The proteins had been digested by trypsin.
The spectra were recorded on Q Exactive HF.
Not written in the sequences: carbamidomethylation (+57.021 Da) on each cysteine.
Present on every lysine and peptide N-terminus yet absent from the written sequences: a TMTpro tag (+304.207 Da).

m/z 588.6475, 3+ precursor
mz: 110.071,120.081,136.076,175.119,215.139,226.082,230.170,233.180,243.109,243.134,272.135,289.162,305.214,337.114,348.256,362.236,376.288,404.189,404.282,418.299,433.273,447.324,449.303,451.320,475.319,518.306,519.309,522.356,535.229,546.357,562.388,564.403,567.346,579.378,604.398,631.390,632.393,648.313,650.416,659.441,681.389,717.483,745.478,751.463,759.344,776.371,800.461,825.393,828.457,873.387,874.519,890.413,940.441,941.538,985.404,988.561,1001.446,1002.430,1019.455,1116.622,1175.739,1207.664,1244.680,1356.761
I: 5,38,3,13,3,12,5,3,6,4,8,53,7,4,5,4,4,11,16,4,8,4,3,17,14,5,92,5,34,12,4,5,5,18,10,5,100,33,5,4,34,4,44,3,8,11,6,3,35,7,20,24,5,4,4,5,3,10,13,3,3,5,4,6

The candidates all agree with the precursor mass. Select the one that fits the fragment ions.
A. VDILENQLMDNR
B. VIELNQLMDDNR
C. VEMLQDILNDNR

Option: A; peptide: VDILENQLMDNR.

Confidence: high
Fragment matches: 175.119 = y1 +R, 289.162 = y2 +N, 404.189 = y3 +D, 535.229 = y4 +M, 648.313 = y5 +L, 776.371 = y6 +Q, 890.413 = y7 +N, 1019.455 = y8 +E, 404.282 = b1 +V, 519.309 = b2 +D, 632.393 = b3 +I, 745.478 = b4 +L, 874.519 = b5 +E, 988.561 = b6 +N, 1116.622 = b7 +Q, 272.135 = y2-NH3, 759.344 = y6-NH3, 873.387 = y7-NH3, 1001.446 = y8-H2O, 1002.430 = y8-NH3, 376.288 = a1, 604.398 = a3, 717.483 = a4, 215.139 = internal LE-CO, 243.109 = internal NQ, 243.134 = internal LE, 305.214 = whole tag